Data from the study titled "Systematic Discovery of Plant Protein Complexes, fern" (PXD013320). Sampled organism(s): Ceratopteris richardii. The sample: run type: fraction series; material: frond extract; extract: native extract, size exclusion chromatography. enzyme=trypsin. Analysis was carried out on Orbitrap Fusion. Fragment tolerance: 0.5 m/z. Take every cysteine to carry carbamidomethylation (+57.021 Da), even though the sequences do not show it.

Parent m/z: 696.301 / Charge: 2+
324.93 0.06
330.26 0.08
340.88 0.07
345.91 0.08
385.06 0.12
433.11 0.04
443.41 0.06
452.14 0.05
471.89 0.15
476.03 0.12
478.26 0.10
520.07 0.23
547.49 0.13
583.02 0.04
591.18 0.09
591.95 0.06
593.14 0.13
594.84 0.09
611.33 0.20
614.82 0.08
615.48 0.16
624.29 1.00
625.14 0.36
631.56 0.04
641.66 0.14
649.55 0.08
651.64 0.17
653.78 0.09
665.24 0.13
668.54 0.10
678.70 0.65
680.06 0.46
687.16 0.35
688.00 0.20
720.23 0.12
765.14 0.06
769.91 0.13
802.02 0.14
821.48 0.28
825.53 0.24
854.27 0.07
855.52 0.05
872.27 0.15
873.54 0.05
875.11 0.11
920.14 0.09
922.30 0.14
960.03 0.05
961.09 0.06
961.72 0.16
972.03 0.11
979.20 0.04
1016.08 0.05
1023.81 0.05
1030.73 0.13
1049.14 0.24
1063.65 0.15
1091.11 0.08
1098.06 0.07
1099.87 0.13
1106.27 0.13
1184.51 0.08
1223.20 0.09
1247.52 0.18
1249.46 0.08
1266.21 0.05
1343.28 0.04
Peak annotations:
  324.93 b4-18
  433.11 y3
  471.89 b5
  520.07 y4
  591.18 y5
  624.29 y11^2
  687.16 prec-18^2
  720.23 y6
  854.27 b9-18
  872.27 b9
  920.14 y8
  1049.14 y9
  1247.52 y11
ID: GSPTEAEEASEER
Estimated probability: 99%
Modifications: none
Molecular formula: C54H86N16O27
Intensity explained: 29%
Bonds covered: 7 of 12
Neutral mass: 1390.587 Da
Order taken from the database: G1-S2, P3-T4, A6-E7, E11-R13